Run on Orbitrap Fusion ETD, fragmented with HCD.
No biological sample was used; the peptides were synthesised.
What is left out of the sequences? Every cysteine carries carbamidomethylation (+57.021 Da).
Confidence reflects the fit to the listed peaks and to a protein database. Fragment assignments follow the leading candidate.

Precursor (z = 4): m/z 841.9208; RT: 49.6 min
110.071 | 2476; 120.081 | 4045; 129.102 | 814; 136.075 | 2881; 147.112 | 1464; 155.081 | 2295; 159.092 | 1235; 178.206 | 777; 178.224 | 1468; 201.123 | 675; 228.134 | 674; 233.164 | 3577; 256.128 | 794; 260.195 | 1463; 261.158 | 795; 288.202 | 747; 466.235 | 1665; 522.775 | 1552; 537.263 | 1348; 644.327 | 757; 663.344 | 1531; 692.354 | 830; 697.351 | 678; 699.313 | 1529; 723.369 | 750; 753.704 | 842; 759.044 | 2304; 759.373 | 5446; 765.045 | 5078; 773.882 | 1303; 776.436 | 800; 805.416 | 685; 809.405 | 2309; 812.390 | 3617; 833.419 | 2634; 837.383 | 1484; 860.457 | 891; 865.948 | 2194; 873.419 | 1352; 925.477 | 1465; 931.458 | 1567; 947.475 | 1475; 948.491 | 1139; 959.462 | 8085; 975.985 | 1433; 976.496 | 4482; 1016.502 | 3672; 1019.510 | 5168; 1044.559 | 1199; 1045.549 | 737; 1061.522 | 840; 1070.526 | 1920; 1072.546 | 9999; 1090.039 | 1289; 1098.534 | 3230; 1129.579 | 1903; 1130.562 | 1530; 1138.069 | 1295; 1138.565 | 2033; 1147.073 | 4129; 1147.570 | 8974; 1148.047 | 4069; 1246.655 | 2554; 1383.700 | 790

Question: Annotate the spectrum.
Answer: y1 +K at 147.112; y2 +I at 260.195; y6 at 663.344; y7 +I at 776.436; y9 +NE at 1019.510; y10 +Q at 1147.570; y11 +V at 1246.655; y12 +H at 1383.700; y12(2+) at 692.354; y13(2+) +Y at 773.882; y14(2+) +A at 809.405; y15(2+) +L at 865.948; y16(2+) +Y at 947.475; y17(2+) +G at 975.985; y20(2+) +GTS at 1098.534; y21(2+) +P at 1147.073; y21(3+) at 765.045; y27(3+) at 1016.502; b2 +FL at 261.158; b6 at 697.351; b7 +D at 812.390; b8 +F at 959.462; b9 +I at 1072.546; y1-H2O at 129.102; y4-NH3(2+) at 201.123; y10-H2O at 1129.579; y10-NH3 at 1130.562; y19-NH3(2+) at 1061.522; y20-NH3(2+) at 1090.039; y21-H2O(2+) at 1138.069; y21-NH3(2+) at 1138.565; a2 at 233.164; a8 at 931.458; a9 at 1044.559; PG internal at 155.081; VQ internal at 228.134; PGT internal at 256.128; imm(H) at 110.071; imm(F) at 120.081; imm(Y) at 136.075; a9 13C at 1045.549

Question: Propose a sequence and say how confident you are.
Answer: {"FLGELHDFIPGTSGYLAYHVQNEINMSAIK": "99%"}

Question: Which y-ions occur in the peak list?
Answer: y1, y2, y6, y7, y9, y10, y11, y12, y13, y14, y15, y16, y17, y20, y21 and y27.

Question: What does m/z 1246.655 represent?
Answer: m/z 1246.655, ion y11, the last 11 residues (VQNEINMSAIK), charge 1+.

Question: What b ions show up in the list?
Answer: b2, b6, b7, b8 and b9.